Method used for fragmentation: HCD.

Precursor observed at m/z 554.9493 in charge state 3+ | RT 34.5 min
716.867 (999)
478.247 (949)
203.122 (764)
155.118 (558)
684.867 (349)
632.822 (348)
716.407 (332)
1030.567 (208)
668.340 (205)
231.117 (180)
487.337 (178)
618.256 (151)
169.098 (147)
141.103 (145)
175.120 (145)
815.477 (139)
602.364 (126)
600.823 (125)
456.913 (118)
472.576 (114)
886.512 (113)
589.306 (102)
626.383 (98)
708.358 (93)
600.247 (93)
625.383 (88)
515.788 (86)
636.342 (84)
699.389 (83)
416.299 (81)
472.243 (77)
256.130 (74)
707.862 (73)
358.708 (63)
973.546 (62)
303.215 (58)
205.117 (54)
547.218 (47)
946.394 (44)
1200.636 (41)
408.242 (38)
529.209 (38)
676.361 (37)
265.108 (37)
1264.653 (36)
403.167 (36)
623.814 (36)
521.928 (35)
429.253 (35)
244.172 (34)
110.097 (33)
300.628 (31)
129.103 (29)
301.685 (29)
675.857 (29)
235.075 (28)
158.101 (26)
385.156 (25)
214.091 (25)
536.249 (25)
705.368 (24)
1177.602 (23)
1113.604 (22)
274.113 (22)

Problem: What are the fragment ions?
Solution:
175.12,y1
303.22,y2
416.30,y3
487.34,y4
244.17,y4++
602.36,y5
301.69,y5++
716.41,y6
358.71,y6++
815.48,y7
408.24,y7++
886.51,y8
973.55,y9
1030.57,y10
515.79,y10++
1177.60,y11
589.31,y11++
632.82,y12++
668.34,y13++
716.87,y14++
478.25,y14+++
521.93,y15+++
231.12,b2
1113.60,y11-CH4SO
1200.64,y12-CH4SO
600.82,y12-CH4SO++
623.81,y12-H2O++
636.34,y13-CH4SO++
684.87,y14-CH4SO++
707.86,y14-H2O++
708.36,y14-NH3++
203.12,a2
141.10,internal PA-CO
169.10,internal PA
235.08,internal SM(ox)
256.13,internal PAS
403.17,internal PASM(ox)
547.22,internal PASM(ox)GS

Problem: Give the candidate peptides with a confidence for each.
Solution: VMPASM(ox)GSAVNDALKR (99%)